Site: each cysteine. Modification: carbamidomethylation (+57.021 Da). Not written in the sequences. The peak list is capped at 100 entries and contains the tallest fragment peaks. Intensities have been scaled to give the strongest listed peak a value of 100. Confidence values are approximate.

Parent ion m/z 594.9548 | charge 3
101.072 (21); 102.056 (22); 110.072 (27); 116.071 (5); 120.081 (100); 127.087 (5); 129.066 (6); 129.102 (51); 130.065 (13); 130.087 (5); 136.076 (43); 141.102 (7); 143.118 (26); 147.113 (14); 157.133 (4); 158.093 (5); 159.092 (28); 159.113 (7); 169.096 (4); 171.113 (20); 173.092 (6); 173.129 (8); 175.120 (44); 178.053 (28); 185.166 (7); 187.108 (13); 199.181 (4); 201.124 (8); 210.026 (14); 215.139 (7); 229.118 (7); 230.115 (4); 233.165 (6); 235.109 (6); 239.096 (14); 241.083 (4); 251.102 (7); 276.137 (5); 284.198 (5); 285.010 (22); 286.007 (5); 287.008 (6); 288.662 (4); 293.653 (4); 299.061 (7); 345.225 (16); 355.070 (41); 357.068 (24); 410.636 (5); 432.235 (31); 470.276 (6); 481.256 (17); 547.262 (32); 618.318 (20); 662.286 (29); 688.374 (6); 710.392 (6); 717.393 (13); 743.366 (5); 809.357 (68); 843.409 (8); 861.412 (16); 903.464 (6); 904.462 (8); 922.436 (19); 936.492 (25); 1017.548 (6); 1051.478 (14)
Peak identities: 175.120 -> y1 +R; 432.235 -> y3 +WA; 547.262 -> y4 +D; 662.286 -> y5 +D; 809.357 -> y6 +F; 922.436 -> y7 +I; 1051.478 -> y8 +E; 276.137 -> b2 +M(ox)K; 861.412 -> b7; 158.093 -> y1-NH3; 293.653 -> b5-H2O^2+; 843.409 -> b7-H2O; 101.072 -> imm. Q; 102.056 -> imm. E; 120.081 -> imm. F; 159.092 -> imm. W
Peptide call: M(ox)KLNTQEIFDDWAR, probability 99%
Modifications: oxidation on M1; Calculated mass: 1781.8407 Da; Error: +1.1 ppm; Bond coverage: 8 of 13; Order taken from the database: M1-K2, L3-Q6, W12-A13

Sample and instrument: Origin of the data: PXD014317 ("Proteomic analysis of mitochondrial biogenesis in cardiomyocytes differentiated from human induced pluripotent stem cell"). The study's record names Homo sapiens and Mus musculus. Recorded for this sample: material: iPSC-derived cardiomyocytes; time: day 39 of differentiation; extract: mitochondria-enriched protein extract. Digested with trypsin. For these measurements the instrument was Q Exactive.